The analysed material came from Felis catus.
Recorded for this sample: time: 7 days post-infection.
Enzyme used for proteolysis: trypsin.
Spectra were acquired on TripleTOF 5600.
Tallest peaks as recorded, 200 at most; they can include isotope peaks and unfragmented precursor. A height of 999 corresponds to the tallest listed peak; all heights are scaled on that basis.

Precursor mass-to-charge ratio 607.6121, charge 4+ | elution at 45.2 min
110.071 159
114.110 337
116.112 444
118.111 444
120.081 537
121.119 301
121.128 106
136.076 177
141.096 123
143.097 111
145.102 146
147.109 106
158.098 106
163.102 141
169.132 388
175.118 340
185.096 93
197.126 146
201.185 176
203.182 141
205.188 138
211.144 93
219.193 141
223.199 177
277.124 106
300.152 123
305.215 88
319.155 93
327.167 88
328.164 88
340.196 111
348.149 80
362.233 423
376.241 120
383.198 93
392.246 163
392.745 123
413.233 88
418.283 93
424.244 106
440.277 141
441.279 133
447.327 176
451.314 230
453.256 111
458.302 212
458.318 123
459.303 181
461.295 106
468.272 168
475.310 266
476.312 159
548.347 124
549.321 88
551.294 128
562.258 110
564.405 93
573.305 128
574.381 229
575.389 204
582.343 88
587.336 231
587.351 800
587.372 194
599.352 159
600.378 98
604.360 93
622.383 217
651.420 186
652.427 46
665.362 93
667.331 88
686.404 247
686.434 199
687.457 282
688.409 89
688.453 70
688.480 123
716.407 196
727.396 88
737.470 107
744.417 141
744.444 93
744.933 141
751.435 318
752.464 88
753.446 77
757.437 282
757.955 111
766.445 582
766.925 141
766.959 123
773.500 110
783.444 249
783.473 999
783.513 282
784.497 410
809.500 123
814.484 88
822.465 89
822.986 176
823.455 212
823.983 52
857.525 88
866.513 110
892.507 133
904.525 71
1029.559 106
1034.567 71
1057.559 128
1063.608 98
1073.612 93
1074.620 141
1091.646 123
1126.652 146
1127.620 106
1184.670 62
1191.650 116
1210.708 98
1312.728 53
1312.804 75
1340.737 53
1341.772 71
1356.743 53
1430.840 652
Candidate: [iTRAQ8plex]-GIFEALRPLETLPVEGLIR, confident
Modifications: an iTRAQ 8-plex tag on the N-terminus
Monoisotopic mass: 2426.4204 Da
Explained intensity: 38%
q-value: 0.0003
Source protein: AAA+ ATPase domain-containing protein (DYNC1H1, A0ABI7XU61)
Taxon: Felis catus
Observed mass: 2426.419 Da
Annotated peaks:
mz,ion
175.12,y_1
458.30,y_4
587.35,y_5
783.47,y_7
392.25,y_7²⁺
1126.65,y_10
362.23,b_1
475.31,b_2
622.38,b_3
751.44,b_4
822.47,b_5
1091.65,b_7
1430.84,b_10
766.45,b_11²⁺
822.99,b_12²⁺
440.28,y_8-NH3²⁺
1074.62,b_7-NH3
757.44,b_11-H2O²⁺
814.48,b_12-NH3²⁺
447.33,a_2
305.22,whole tag
114.11,reporter ion
116.11,reporter ion
118.11,reporter ion
121.12,reporter ion
392.75,y_7²⁺+i
476.31,b_2+i